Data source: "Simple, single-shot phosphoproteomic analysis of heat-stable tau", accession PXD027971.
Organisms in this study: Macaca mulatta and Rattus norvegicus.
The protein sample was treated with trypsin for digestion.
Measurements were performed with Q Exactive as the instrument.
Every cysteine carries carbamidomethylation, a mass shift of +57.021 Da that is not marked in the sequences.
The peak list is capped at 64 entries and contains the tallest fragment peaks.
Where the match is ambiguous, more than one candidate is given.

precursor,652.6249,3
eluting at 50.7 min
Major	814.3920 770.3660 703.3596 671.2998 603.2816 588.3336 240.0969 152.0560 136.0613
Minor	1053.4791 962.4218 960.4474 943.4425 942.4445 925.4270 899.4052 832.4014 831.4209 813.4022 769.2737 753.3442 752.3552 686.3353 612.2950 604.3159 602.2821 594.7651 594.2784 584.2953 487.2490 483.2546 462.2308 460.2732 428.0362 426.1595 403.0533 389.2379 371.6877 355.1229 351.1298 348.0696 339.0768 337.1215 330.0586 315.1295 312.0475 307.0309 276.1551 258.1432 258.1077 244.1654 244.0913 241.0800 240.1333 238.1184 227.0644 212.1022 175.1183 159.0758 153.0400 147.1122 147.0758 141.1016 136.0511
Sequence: SAEKADS[Phospho]VEQQDGAALEK
Reliability: firm, 99%
Molecular formula: C76H127N22O36P
Theoretical neutral mass: 1954.8521 Da
Explained intensity: 38%
Bonds covered: 11 of 17
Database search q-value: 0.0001
Neutral mass: 1954.853 Da
Peak labels: 147.1122 -> y1, 276.1551 -> y2, 389.2379 -> y3, 460.2732 -> y4, 588.3336 -> y6, 703.3596 -> y7, 831.4209 -> y8, 159.0758 -> b2, 487.2490 -> b5, 602.2821 -> b6, 769.2737 -> b7, 258.1432 -> y2-H2O, 686.3353 -> y7-NH3, 813.4022 -> y8-H2O, 814.3920 -> y8-NH3, 942.4445 -> y9-NH3, 671.2998 -> b7-H3PO4, 770.3660 -> b8-H3PO4, 426.1595 -> b8-NH3++, 244.0913 -> internal-DGA, 315.1295 -> internal-DGAA, 943.4425 -> y9-NH3 13C